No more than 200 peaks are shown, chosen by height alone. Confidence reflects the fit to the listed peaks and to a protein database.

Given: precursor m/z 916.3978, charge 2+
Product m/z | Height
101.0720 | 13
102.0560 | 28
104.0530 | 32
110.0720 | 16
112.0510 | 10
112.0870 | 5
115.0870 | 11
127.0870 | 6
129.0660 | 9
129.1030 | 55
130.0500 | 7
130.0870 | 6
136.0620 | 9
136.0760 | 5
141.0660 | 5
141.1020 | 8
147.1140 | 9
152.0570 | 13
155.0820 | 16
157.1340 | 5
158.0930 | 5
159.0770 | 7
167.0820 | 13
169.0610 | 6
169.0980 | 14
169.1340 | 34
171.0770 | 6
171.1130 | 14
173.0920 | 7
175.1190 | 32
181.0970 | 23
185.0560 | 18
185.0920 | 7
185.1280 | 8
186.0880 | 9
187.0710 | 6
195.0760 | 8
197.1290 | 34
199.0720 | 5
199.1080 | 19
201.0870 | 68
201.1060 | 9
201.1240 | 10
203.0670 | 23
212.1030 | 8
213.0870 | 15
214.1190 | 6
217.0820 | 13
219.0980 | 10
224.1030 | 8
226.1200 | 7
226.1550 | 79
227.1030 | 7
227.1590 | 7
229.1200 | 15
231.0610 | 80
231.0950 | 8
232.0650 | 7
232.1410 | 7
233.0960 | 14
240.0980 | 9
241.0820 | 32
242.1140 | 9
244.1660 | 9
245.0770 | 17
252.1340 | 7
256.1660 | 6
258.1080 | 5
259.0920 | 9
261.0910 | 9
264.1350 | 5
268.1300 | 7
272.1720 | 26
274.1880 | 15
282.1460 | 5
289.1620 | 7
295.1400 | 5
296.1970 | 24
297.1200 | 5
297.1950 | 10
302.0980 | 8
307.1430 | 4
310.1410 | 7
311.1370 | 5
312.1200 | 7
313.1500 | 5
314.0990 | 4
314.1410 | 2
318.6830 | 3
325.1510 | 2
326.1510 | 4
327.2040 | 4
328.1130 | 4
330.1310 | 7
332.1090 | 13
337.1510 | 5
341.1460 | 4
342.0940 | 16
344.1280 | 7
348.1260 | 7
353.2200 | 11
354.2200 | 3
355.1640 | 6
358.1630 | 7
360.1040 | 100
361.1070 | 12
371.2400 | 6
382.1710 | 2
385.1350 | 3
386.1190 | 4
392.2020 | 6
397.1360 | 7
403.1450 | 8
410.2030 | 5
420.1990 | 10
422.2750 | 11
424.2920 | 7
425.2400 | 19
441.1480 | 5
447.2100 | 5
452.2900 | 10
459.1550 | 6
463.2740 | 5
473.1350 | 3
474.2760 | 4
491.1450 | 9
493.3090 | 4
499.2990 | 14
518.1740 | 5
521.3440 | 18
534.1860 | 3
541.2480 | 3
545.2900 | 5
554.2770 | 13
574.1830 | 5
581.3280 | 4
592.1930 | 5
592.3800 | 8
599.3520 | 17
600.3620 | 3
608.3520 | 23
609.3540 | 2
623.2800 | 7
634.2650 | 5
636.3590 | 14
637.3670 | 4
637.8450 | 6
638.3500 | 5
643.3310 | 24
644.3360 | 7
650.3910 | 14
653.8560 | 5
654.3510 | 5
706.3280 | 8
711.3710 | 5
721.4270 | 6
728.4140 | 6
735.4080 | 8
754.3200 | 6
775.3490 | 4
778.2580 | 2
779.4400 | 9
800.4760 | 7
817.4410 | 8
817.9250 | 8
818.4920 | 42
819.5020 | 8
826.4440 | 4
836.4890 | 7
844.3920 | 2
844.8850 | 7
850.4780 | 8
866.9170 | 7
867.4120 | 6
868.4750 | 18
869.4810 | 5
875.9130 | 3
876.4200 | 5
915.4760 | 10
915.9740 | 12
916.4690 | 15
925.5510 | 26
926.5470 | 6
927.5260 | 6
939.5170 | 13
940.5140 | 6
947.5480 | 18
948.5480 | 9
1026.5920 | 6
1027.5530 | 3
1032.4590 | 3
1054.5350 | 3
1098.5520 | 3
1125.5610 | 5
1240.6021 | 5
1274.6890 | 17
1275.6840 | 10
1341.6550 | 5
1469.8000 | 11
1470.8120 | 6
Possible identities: {"DDEMTDADAPKPVVEEA": "90%"}
Modifications: none
Chemical formula: C75H118N18O33S
Calculated monoisotopic mass: 1830.7829 Da
Precursor mass error: -1.0 ppm
Intensity explained: 30%
Cleavages seen: 10 of 16
Source protein: Heat shock protein hsp88 (hsp88, O74225)
Location: 691-707
Protein's organism: Neurospora crassa
Interpreted peaks: 102.0560 -> imm E; 104.0530 -> imm M; 201.0870 -> y2-H2O; 203.0670 -> a2; 219.0980 -> y2; 231.0610 -> b2; 232.0650 -> b2 isotope; 258.1080 -> ADA internal; 296.1970 -> PVV internal; 297.1950 -> APK internal; 302.0980 -> DAD internal; 330.1310 -> y3-H2O; 332.1090 -> a3; 342.0940 -> b3-H2O; 355.1640 -> ADAP internal; 358.1630 -> VEE internal; 360.1040 -> b3; 361.1070 -> b3 isotope; 403.1450 -> TDAD internal; 422.2750 -> PKPV internal; 424.2920 -> KPVV internal; 425.2400 -> PVVE internal; 447.2100 -> y4; 473.1350 -> b4-H2O; 491.1450 -> b4; 521.3440 -> PKPVV internal; 574.1830 -> b5-H2O; 592.1930 -> b5; 643.3310 -> y6; 644.3360 -> y6 isotope; 650.3910 -> PKPVVE internal; 778.2580 -> b7; 868.4750 -> y8; 869.4810 -> y8 isotope; 939.5170 -> y9; 940.5140 -> y9 isotope; 1054.5350 -> y10; 1240.6021 -> y12; 1341.6550 -> y13

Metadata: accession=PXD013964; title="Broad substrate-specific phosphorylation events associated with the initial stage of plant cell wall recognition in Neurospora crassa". Sampled organism(s): Neurospora crassa. Experimental condition: strain: FGSC 2489; genotype: wild type; medium: Vogel's salts, pre-grown on 2% sucrose; treatment: D-glucose; dose: 2 mM; time: 2 minute; extract: IMAC phosphopeptide enrichment. Peptides were generated by digestion with trypsin. Spectra from Q Exactive.